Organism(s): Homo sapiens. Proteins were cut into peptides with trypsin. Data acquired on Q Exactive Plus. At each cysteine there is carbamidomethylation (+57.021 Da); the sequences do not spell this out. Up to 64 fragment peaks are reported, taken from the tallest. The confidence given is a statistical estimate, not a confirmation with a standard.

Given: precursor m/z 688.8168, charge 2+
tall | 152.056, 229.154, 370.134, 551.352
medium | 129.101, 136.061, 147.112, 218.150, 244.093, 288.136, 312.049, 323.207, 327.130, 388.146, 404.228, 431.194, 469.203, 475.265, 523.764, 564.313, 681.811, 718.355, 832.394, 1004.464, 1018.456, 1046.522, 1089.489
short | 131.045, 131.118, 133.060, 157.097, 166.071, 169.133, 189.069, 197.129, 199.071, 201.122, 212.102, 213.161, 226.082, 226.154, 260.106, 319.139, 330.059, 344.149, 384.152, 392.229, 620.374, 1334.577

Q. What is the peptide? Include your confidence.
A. VGMADANS(ph)PPKPL (prob. 99%)

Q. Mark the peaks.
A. 129.101 a2 | 157.097 b2 | 229.154 y2 | 260.106 internal-GMA | 288.136 b3 | 323.207 internal-PPK | 551.352 y5 | 620.374 y6-H3PO4 | 718.355 y6 | 832.394 y7 | 1018.456 y9 | 1089.489 y10